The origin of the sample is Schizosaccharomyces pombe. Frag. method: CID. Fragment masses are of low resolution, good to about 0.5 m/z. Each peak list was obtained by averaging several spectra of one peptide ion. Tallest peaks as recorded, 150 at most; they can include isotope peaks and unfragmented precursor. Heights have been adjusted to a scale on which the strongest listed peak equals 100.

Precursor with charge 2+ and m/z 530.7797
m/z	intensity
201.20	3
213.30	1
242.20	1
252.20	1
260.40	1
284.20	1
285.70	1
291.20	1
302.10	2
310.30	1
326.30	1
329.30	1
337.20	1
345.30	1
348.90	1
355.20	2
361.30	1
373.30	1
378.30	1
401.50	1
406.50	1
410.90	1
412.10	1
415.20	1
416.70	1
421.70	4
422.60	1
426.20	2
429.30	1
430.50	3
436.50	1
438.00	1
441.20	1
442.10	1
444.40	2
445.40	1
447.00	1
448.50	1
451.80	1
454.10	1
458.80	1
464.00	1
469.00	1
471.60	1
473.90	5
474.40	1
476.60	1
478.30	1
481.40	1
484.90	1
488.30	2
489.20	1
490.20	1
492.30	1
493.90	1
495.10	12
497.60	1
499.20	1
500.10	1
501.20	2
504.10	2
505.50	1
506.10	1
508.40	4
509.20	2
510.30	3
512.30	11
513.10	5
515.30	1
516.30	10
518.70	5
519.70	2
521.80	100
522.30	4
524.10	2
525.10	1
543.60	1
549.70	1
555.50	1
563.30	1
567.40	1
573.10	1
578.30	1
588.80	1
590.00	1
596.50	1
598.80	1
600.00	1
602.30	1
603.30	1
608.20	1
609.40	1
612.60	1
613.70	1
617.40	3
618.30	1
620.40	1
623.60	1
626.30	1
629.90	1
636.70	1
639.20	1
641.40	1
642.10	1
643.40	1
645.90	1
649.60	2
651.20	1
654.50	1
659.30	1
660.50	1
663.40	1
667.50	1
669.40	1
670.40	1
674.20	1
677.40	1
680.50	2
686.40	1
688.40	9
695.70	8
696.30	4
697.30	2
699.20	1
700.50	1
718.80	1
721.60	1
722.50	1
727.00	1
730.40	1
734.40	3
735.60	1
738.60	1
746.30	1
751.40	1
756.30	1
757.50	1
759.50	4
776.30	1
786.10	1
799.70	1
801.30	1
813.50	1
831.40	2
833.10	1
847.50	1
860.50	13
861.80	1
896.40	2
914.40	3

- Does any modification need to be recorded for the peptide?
  The answer is no.

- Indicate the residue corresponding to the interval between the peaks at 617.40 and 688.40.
  Between the peaks lies a gap of 71.00, matching alanine (A), for which the residue mass is 71.04.

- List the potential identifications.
  - AETAAEDLIK: confident, 99%

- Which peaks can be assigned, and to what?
  b2 201.20 | b4-H2O 355.20 | y9(2+) 495.10 | prec-H2O(2+) 521.80 | y5 617.40 | y5+i 618.30 | y6 688.40 | y7 759.50 | y8 860.50 | b9 914.40

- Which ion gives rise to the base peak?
  m/z 521.80 is identified as prec-H2O(2+), representing the whole peptide after loss of water.